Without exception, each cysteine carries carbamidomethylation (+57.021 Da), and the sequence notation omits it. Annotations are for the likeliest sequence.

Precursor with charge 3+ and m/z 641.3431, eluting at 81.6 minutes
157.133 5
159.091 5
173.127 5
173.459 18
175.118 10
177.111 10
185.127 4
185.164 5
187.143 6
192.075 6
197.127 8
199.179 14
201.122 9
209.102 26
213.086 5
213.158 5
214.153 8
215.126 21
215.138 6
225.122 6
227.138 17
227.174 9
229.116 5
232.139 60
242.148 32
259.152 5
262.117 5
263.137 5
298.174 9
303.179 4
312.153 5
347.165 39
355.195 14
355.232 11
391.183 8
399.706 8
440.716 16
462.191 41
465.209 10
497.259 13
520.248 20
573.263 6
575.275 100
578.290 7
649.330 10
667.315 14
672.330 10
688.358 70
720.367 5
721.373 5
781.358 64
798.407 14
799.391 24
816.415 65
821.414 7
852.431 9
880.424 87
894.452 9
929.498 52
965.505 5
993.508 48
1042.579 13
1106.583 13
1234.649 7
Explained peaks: y1 +R 175.118, y2 +G 232.139, y3 +D 347.165, y4 +D 462.191, y5 +L 575.275, y6 +I 688.358, y7 +Q 816.415, y8 +L 929.498, y9 +L 1042.579, b2 +AH 209.102, b5 +PDV 520.248, b6 +F 667.315, b7 +N 781.358, b7++ 391.183, b8 +V 880.424, b8++ 440.716, b9 +L 993.508, b9++ 497.259, b10 +L 1106.583, b11 +Q 1234.649, y7-H2O 798.407, y7-NH3 799.391, y7-H2O++ 399.706, a8 852.431, int. VL-CO 185.164, int. LL-CO 199.179, int. LD-CO 201.122, int. PD 213.086, int. VL 213.158, int. LQ-CO 214.153, int. LL 227.174, int. LD 229.116, int. LQ 242.148, int. FN 262.117, int. PDV 312.153, int. LLQ 355.232, int. PDVFN 573.263, int. PDVFNV 672.330
Best hit: AHPDVFNVLLQILDDGR
Reliability: 0.99
Theoretical neutral mass: 1921.0058 Da; Explained intensity: 82%; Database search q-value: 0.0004

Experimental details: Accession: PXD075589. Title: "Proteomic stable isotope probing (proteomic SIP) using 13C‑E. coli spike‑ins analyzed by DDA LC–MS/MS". Sample conditions: organism: mouse gut microbiome with Escherichia coli spike-in; material: feces peptides spiked with E. coli peptides; treatment: 13C-labeled E. coli peptide spike-in; dose: 50 atom% 13C. Peptides were produced with trypsin as the protease. Spectra were recorded on Orbitrap Fusion using HCD fragmentation.